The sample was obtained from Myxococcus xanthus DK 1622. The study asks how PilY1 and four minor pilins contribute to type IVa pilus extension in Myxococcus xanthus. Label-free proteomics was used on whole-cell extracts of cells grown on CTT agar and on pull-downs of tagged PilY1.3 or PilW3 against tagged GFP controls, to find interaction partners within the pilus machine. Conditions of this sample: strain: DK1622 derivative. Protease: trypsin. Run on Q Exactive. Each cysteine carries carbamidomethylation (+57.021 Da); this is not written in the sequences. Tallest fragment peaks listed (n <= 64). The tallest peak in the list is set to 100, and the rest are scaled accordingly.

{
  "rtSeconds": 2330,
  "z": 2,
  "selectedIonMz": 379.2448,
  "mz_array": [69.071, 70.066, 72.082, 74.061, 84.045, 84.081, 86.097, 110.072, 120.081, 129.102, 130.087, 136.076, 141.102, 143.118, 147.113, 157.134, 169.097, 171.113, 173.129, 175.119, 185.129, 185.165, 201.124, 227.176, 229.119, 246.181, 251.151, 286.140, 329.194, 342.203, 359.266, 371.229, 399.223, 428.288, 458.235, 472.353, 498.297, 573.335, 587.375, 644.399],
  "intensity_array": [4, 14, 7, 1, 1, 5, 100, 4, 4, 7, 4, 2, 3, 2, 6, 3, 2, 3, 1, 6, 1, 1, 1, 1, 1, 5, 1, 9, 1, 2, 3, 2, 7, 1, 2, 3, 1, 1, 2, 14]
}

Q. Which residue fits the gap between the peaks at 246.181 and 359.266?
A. The distance between the peaks is 113.085, which fits the residue mass of leucine or isoleucine (L/I), 113.084.

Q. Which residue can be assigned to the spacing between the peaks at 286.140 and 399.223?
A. Between the peaks lies a gap of 113.083, matching leucine or isoleucine (L/I), for which the residue mass is 113.084.

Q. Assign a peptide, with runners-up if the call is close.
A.
1. IGDILVK: 99%

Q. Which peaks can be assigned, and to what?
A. V immonium 72.082; K-NH3 immonium 84.081; L/I immonium 86.097; y1-H2O 129.102; y1-NH3 130.087; a2 143.118; y1 147.113; b2 171.113; int. DI-CO 201.124; int. IL 227.176; int. DI 229.119; y2 246.181; b3 286.140; int. DIL 342.203; y3 359.266; a4 371.229; b4 399.223; y4 472.353; y5 587.375; y6 644.399

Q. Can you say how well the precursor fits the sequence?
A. Calculation gives m/z 379.2445, hence an error of +0.7 ppm.

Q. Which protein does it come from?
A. General secretory system II protein E, N-terminal domain protein (MXAN_1090, Q1DDC3), residues 9 to 15.

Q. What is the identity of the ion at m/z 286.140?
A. Peak m/z 286.140 -> b3: the first 3 residues (IGD), charge 1+.